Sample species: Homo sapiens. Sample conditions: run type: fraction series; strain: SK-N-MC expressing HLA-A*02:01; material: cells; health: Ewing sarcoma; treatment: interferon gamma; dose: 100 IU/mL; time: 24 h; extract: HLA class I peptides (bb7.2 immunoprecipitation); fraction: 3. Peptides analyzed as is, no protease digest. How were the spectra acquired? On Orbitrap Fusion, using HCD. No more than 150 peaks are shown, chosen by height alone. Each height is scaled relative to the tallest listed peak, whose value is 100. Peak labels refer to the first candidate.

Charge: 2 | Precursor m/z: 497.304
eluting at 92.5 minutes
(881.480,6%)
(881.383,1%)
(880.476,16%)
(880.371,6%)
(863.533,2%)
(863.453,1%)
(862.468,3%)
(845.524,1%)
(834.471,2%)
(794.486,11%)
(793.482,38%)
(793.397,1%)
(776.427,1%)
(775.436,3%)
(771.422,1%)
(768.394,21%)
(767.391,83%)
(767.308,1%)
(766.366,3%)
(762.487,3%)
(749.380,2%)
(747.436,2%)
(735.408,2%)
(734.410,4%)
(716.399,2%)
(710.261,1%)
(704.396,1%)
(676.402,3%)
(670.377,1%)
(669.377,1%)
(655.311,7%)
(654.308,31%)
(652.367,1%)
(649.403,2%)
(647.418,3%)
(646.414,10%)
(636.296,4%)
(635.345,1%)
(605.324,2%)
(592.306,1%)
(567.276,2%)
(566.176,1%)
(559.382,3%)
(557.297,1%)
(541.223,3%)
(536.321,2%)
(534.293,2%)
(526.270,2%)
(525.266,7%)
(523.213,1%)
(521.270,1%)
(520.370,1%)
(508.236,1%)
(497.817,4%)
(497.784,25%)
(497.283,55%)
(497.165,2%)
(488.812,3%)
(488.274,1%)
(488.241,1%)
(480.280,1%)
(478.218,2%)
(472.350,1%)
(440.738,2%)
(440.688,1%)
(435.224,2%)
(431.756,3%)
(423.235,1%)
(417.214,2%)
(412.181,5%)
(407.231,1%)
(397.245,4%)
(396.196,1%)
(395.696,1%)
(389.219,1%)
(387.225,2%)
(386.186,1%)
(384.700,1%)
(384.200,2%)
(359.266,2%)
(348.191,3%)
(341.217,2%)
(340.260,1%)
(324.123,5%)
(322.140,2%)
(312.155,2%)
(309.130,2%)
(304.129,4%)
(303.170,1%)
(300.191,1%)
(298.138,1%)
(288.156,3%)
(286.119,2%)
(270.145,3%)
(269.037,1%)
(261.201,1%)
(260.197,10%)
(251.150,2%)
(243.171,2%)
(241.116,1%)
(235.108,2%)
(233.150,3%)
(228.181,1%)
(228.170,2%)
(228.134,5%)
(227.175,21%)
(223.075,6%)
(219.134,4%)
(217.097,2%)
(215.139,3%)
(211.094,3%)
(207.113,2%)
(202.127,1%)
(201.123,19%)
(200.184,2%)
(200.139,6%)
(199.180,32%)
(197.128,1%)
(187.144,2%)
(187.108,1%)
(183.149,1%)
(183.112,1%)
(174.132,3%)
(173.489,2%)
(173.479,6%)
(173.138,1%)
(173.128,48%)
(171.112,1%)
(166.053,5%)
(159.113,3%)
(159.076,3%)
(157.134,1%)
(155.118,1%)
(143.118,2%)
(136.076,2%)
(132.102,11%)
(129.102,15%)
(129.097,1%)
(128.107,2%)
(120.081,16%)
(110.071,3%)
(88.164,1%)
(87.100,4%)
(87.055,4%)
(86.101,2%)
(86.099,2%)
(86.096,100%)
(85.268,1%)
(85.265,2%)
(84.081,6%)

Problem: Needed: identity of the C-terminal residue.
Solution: That is leucine or isoleucine (L/I).

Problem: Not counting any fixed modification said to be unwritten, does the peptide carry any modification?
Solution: Nope.

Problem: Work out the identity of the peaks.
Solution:
132.102 → y1 +L
219.134 → y2 +S
559.382 → y5 +KIV
646.414 → y6 +S
793.482 → y7 +F
397.245 → y7^2+
201.123 → b2 +SI
348.191 → b3 +F
435.224 → b4 +S
676.402 → b6 +KI
431.756 → b8^2+ +VS
300.191 → y3-H2O
183.112 → b2-H2O
417.214 → b4-H2O
173.128 → a2
407.231 → a4
84.081 → immonium K-NH3
86.096 → immonium L/I
120.081 → immonium F
202.127 → b2 isotope
647.418 → y6 isotope
794.486 → y7 isotope

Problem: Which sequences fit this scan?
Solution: SIFSKIVSL (almost certain)

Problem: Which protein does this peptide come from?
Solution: Eukaryotic translation initiation factor 2 subunit 3B (EIF2S3B, Q2VIR3), residues 313 to 321.

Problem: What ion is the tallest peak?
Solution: m/z 86.096 is due to immonium L/I, that is, the immonium ion of leucine or isoleucine.

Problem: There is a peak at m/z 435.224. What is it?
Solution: m/z 435.224: b4, the first 4 residues (SIFS), charge 1+.

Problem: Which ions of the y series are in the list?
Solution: y1, y2, y5, y6 and y7.